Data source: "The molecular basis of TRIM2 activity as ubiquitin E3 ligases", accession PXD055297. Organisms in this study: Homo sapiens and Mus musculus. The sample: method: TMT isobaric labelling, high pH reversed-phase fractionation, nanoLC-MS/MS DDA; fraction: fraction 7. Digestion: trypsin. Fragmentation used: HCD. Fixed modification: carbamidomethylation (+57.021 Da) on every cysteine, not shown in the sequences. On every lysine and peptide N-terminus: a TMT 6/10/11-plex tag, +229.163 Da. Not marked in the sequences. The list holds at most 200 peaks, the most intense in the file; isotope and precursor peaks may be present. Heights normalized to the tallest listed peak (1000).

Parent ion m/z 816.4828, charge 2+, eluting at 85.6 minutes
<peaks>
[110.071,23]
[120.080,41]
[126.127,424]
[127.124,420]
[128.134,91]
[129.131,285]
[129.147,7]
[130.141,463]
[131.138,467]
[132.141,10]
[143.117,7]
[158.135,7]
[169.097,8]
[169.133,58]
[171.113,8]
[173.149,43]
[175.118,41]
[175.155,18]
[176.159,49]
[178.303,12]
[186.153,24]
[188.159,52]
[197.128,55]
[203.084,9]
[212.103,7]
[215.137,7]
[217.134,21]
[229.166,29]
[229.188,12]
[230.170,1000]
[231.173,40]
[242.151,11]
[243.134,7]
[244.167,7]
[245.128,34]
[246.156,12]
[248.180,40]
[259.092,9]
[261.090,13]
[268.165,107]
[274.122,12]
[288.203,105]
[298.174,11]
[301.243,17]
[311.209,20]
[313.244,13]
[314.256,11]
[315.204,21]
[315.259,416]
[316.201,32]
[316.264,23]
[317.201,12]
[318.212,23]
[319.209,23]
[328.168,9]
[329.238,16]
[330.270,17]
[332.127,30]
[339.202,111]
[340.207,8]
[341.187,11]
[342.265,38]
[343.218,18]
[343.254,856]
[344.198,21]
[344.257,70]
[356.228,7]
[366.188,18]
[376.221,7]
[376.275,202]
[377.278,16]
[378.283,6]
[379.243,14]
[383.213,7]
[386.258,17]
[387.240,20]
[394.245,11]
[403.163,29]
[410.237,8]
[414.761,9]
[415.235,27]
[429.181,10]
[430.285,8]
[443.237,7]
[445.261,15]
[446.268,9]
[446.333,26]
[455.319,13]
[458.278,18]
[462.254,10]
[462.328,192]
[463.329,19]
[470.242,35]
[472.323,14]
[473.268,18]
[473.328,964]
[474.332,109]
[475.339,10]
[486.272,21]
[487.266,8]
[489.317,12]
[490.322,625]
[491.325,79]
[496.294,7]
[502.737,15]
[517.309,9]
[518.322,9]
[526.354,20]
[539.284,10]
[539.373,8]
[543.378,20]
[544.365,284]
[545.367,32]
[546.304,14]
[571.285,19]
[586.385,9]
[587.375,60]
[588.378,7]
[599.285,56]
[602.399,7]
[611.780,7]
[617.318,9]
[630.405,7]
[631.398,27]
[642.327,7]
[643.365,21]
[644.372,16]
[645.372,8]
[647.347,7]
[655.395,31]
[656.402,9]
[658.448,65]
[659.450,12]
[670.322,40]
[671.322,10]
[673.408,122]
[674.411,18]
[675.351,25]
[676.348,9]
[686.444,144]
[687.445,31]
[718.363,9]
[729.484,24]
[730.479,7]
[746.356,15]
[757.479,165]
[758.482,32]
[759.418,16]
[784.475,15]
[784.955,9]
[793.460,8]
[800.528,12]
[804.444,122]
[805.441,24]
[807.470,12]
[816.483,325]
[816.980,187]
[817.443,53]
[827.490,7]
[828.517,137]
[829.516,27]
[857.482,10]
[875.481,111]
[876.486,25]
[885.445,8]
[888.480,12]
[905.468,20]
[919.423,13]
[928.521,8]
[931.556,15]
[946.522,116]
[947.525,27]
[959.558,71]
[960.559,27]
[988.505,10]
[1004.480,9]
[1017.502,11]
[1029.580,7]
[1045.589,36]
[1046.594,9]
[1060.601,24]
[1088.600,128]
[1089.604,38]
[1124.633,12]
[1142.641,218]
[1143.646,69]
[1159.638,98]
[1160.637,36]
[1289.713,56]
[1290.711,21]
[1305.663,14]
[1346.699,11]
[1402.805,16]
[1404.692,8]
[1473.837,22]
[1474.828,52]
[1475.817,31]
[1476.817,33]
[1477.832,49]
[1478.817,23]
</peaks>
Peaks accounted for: 230.170 [tag ion] | 473.328 [y2] | 343.254 [b1] | 490.322 [b2] | 131.138 [tag reporter] | 130.141 [tag reporter] | 126.127 [tag reporter] | 127.124 [tag reporter] | 315.259 [a1] | 816.483 [prec²⁺] | 129.131 [tag reporter] | 544.365 [y3] | 1142.641 [y9] | 376.275 [y1] | 462.328 [a2] | 816.980 [prec²⁺ isotope] | 757.479 [b5] | 686.444 [b4] | 828.517 [b6] | 1088.600 [b8] | 804.444 [y5] | 673.408 [y4] | 946.522 [y7] | 875.481 [y6] | 339.202 [PVAA internal] | 474.332 [y2 isotope] | 268.165 [PVA internal] | 1159.638 [b9] | 128.134 [tag reporter] | 491.325 [b2 isotope] | 959.558 [b7] | 344.257 [b1 isotope] | 1143.646 [y9 isotope] | 658.448 [a4] | 587.375 [b3] | 169.133 [PV-CO internal] | 599.285 [PVAAME internal] | 1289.713 [y10] | 197.128 [PV internal] | 120.080 [imm F] | 231.173 [tag ion isotope] | 1089.604 [b8 isotope] | 1045.589 [y8] | 1160.637 [b9 isotope] | 470.242 [PVAAM internal] | 245.128 [FP internal] | 545.367 [y3 isotope] | 758.482 [b5 isotope] | 655.395 [y4-H2O] | 687.445 [b4 isotope] | 332.127 [AME internal] | 403.163 [AAME internal] | 415.235 [FPVA internal] | 829.516 [b6 isotope] | 960.559 [b7 isotope] | 947.525 [y7 isotope] | 876.486 [y6 isotope] | 729.484 [a5] | 1060.601 [a8] | 805.441 [y5 isotope] | 316.264 [a1 isotope] | 1290.711 [y10 isotope] | 344.198 [FPV internal] | 217.134 [FP-CO internal] | 526.354 [y3-H2O] | 463.329 [a2 isotope] | 674.411 [y4 isotope] | 377.278 [y1 isotope] | 931.556 [a7] | 261.090 [ME internal] | 455.319 [y2-H2O] | 807.470 [prec-H2O²⁺] | 659.450 [a4 isotope] | 1124.633 [y9-H2O] | 274.122 [AAM internal] | 242.151 [VAA internal] | 429.181 [MEAP internal] | 132.141 [tag reporter isotope] | 857.482 [y6-H2O] | 475.339 [y2 2nd isotope] | 656.402 [y4-H2O isotope] | 1046.594 [y8 isotope] | 203.084 [AM internal] | 340.207 [PVAA internal isotope] | 169.097 [AP internal] | 171.113 [VA internal] | 588.378 [b3 isotope] | 143.117 [VA-CO internal] | 378.283 [y1 2nd isotope]
Best hit: LFPVAAMEAPK (confidence 99%)
Mods: only the fixed ones | Error: -0.7 ppm | Precursor neutral mass: 1630.951 Da